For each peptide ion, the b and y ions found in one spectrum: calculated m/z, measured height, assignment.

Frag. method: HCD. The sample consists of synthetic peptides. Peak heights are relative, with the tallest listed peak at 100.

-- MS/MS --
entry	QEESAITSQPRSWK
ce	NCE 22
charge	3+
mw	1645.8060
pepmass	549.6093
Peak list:
    147.113	2 "y1"
    258.108	6 "b2"
    337.193	2 "y5(2+)"
    444.738	17 "y7(2+)"
    495.262	100 "y8(2+)"
    551.804	84 "y9(2+)"
    587.322	45 "y10(2+)"
    630.838	58 "y11(2+)"
    673.378	8 "y5"
    695.360	42 "y12(2+)"
    759.881	9 "y13(2+)"

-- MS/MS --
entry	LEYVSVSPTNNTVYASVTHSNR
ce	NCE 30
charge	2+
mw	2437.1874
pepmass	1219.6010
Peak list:
    175.119	9 "y1"
    243.134	64 "b2"
    289.162	7 "y2"
    376.194	28 "y3"
    406.197	88 "b3"
    505.266	21 "b4"
    513.253	28 "y4"
    592.298	22 "b5"
    614.300	49 "y5"
    691.366	4 "b6"
    713.369	19 "y6"
    778.398	10 "b7"
    782.379	5 "y14(2+)"
    800.401	44 "y7"
    830.906	36 "y15(2+)"
    871.438	45 "y8"
    874.422	33 "y16(2+)"
    923.956	5 "y17(2+)"
    967.472	15 "y18(2+)"
    1017.006	6 "y19(2+)"
    1034.501	75 "y9"
    1098.538	13 "y20(2+)"
    1133.570	26 "y10"
    1234.617	23 "y11"
    1348.660	21 "y12"
    1462.703	11 "y13"
    1563.751	5 "y14"
    1660.804	100 "y15"
    1747.836	75 "y16"
    1846.904	11 "y17"
    1933.936	15 "y18"

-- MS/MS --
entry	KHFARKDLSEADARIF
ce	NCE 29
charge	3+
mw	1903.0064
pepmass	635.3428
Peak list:
    166.086	5 "y1"
    266.161	13 "b2"
    279.170	2 "y2"
    320.688	3 "b5(2+)"
    384.735	3 "b6(2+)"
    413.230	3 "b3"
    442.248	12 "b7(2+)"
    484.267	1 "b4"
    498.791	9 "b8(2+)"
    506.309	53 "y4"
    542.307	6 "b9(2+)"
    606.828	11 "b10(2+)"
    621.336	10 "y5"
    632.830	1 "y11(2+)"
    640.368	2 "b5"
    642.346	5 "b11(2+)"
    692.373	14 "y6"
    699.860	22 "b12(2+)"
    710.881	2 "y12(2+)"
    746.399	22 "y13(2+)"
    813.429	1 "b14(2+)"
    819.934	100 "y14(2+)"
    821.415	7 "y7"
    888.463	64 "y15(2+)"
    908.447	9 "y8"
    1021.531	8 "y9"
    1136.558	2 "y10"
    1264.653	1 "y11"

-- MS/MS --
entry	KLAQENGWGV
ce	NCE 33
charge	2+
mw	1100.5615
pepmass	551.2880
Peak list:
    118.086	80 "y1"
    175.108	100 "y2"
    242.186	5 "b2"
    313.223	8 "b3"
    361.187	5 "y3"
    371.198	10 "b7(2+)"
    464.238	4 "b8(2+)"
    492.749	6 "b9(2+)"
    570.325	10 "b5"
    684.367	9 "b6"
    741.389	47 "b7"
    927.468	35 "b8"
    984.490	26 "b9"

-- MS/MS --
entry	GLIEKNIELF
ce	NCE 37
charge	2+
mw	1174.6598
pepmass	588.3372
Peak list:
    166.086	100 "y1"
    171.113	19 "b2"
    279.170	34 "y2"
    284.197	19 "b3"
    384.734	1 "b7(2+)"
    408.213	1 "y3"
    413.239	14 "b4"
    449.256	1 "b8(2+)"
    541.334	8 "b5"
    655.377	37 "b6"
    763.435	6 "y6"
    768.461	23 "b7"
    892.477	4 "y7"
    897.504	20 "b8"
    1005.562	2 "y8"
    1010.588	1 "b9"

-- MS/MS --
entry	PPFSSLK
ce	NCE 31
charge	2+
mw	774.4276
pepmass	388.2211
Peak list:
    147.113	31 "y1"
    195.113	4 "b2"
    260.197	6 "y2"
    339.695	59 "y6(2+)"
    342.181	2 "b3"
    347.229	9 "y3"
    429.213	4 "b4"
    434.261	20 "y4"
    516.245	17 "b5"
    581.329	26 "y5"
    629.329	5 "b6"
    678.382	100 "y6"

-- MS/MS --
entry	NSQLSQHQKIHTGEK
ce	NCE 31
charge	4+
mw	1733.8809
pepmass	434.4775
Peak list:
    147.113	44 "y1"
    202.082	25 "b2"
    217.616	5 "y4(2+)"
    276.155	5 "y2"
    286.145	19 "y5(2+)"
    330.141	5 "b3"
    333.177	24 "y3"
    342.687	6 "y6(2+)"
    359.865	12 "y9(3+)"
    402.551	3 "y10(3+)"
    406.735	9 "y7(2+)"
    431.562	100 "y11(3+)"
    434.225	95 "y4"
    434.562	10 "b11(3+)"
    443.225	3 "b4"
    469.256	81 "y12(3+)"
    470.764	7 "y8(2+)"
    539.294	70 "y9(2+)"
    571.283	41 "y5"
    603.323	10 "y10(2+)"
    646.839	87 "y11(2+)"
    684.367	20 "y6"
    703.381	67 "y12(2+)"
    812.462	16 "y7"
    940.521	11 "y8"
    1077.580	3 "y9"